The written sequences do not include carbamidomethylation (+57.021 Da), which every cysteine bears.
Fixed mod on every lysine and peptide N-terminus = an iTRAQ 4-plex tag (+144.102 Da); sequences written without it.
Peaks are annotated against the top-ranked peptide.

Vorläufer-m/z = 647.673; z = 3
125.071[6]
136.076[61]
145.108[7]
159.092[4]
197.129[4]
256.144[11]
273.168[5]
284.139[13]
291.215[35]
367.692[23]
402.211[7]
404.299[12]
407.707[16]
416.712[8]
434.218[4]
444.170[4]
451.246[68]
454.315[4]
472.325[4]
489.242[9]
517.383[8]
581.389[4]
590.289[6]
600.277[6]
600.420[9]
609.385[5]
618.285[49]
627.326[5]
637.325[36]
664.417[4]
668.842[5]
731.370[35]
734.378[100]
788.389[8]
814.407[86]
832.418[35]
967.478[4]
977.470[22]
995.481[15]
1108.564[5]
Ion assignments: 291.215 (y1), 451.246 (y2), 637.325 (y3), 734.378 (y4), 367.692 (y4++), 273.168 (b1), 402.211 (b2), 489.242 (b3), 618.285 (b4), 731.370 (b5), 832.418 (b6), 995.481 (b7), 1108.564 (b8), 434.218 (y2-NH3), 600.277 (b4-H2O), 814.407 (b6-H2O), 977.470 (b7-H2O), 590.289 (a4), 197.129 (VP internal), 256.144 (PW-CO internal), 284.139 (PW internal), 444.170 (PWC internal), 136.076 (Y immonium), 159.092 (W immonium), 145.108 (tag ion)
Best candidate: QESEITYLVPWCK
ID confidence: 0.99
PTMs: only the fixed ones
Chemical formula: C83[13C]6H137N19[15N]2O25S
Theoretical neutral mass: 1939.9957 Da
Share of listed intensity explained: 86%
Cleavages seen: 12 of 12
Protein: Nipsnap homolog 3A (Nipsnap3a, B1AWZ3)
Organism: Mus musculus
Observed mass: 1939.997 Da
Stretches of unproven order: none

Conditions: This sample is of Mus musculus origin. Experimental condition: material: sperm; itraq mix: Cmtm4 knockout and wild type. Peptides were produced with trypsin as the protease. Acquisition instrument: Q Exactive.